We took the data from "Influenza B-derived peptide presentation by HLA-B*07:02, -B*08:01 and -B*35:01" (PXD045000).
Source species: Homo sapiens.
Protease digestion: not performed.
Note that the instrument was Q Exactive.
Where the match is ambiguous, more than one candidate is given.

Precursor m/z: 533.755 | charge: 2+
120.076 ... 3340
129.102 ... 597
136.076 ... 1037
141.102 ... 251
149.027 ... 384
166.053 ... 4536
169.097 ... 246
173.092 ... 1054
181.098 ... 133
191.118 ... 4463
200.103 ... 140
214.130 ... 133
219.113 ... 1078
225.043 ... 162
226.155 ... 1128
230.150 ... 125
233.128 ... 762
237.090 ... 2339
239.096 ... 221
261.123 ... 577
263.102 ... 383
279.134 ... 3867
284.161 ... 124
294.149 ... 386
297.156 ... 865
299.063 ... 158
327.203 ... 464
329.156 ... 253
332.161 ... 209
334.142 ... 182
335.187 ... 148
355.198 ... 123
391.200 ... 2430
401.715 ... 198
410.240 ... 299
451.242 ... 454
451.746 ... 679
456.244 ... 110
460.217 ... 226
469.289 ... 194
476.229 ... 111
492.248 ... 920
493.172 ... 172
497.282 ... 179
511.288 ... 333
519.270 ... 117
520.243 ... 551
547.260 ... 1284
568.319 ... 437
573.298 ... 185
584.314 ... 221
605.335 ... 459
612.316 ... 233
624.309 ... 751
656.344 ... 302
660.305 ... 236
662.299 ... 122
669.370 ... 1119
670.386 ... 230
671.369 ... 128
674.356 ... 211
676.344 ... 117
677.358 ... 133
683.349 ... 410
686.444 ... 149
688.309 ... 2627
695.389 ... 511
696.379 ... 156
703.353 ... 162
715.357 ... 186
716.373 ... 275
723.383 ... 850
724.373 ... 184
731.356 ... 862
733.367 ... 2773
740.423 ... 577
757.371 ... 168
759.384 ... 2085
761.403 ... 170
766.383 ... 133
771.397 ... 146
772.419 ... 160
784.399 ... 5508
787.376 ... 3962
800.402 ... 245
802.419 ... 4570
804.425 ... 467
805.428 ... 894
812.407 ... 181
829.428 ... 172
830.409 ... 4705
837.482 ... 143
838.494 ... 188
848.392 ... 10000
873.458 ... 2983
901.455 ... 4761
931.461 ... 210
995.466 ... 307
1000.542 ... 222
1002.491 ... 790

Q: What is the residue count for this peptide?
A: It has 10 residues.

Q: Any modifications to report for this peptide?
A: Yes, this peptide has oxidation on M10.

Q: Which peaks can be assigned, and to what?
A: y1 +M(ox) 166.053; y2 +A 237.090; y5 +PSV 520.243; y6 +R 676.344; y7 +G 733.367; y8 +D 848.392; y9 +F 995.466; b2 +AF 219.113; b3 +D 334.142; b5 +GR 547.260; b8 +PSV 830.409; b9 +A 901.455; y2-CH4SO 173.092; y5-CH4SO 456.244; y7-CH4SO 669.370; y7-H2O 715.357; y8-CH4SO 784.399; y9-CH4SO 931.461; b8-H2O 812.407; a2 191.118; a5 519.270; a8 802.419; a9 873.458; internal PSV 284.161; internal DGR 329.156; internal PSVA 355.198

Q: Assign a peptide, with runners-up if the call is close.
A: AFDGRPSVAM(ox)
Reliability: 99%
Likely also present: YPAQITPKM(ox) [z=2] - b2 261.123; y2 294.149; b3 332.161; y3 391.200; b4 460.217; y4 492.248; y5 605.335; y7 804.425